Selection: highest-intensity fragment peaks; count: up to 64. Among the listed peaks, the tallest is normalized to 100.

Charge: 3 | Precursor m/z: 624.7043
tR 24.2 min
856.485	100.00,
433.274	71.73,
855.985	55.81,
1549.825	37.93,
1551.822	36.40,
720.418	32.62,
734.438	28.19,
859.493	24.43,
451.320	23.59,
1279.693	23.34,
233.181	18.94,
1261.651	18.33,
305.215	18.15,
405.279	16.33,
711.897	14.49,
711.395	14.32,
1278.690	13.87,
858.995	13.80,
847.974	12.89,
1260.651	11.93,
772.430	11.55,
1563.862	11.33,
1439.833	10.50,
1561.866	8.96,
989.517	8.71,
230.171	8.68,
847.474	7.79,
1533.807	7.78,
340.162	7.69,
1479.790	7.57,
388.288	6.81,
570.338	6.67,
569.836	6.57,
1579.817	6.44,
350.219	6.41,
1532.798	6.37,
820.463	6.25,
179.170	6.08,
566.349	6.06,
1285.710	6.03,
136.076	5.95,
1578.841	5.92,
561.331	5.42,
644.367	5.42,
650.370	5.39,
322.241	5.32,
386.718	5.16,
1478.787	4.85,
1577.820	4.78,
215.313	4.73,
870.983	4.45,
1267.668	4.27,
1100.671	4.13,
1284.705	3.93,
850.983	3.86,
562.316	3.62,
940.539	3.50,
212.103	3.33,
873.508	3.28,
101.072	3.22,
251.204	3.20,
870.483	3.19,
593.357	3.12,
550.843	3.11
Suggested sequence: [+304.2071]-QPNQPLRPADK[+304.2071] 0.99
Modifications: a TMTpro tag on the N-terminus and a TMTpro tag on K11
Formula: C70[13C]14H140N20[15N]4O23
Calculated mass: 1871.0874 Da
Share of listed intensity explained: 34%
Protein: RNA-binding protein 6 (RBM6, P78332)
Location: 590-600
Protein's organism: Homo sapiens
Fragment annotation: 451.320: y1; 566.349: y2; 734.438: y4; 1100.671: y7; 550.843: y7(2+); 1439.833: y10; 720.418: y10(2+); 433.274: b1; 644.367: b3; 772.430: b4; 569.836: b7(2+); 711.395: b10(2+); 873.508: y5-NH3; 405.279: a1; 340.162: internal-PNQ; 101.072: imm Q; 305.215: whole tag; 570.338: b7(2+)+i; 711.897: b10(2+)+i

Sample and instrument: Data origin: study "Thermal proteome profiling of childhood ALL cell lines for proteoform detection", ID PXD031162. The sample comes from Homo sapiens. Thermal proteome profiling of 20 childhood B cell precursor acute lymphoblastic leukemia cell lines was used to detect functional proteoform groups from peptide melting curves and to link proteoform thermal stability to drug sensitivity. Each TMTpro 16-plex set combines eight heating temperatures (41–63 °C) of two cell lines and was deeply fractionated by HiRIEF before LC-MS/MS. Sample conditions: material: cells; health: childhood B cell precursor acute lymphoblastic leukemia; extract: soluble protein after heat treatment; fraction: 57. Cleavage enzyme: trypsin. The measurements used Q Exactive HF as the mass spectrometer and HCD for fragmentation.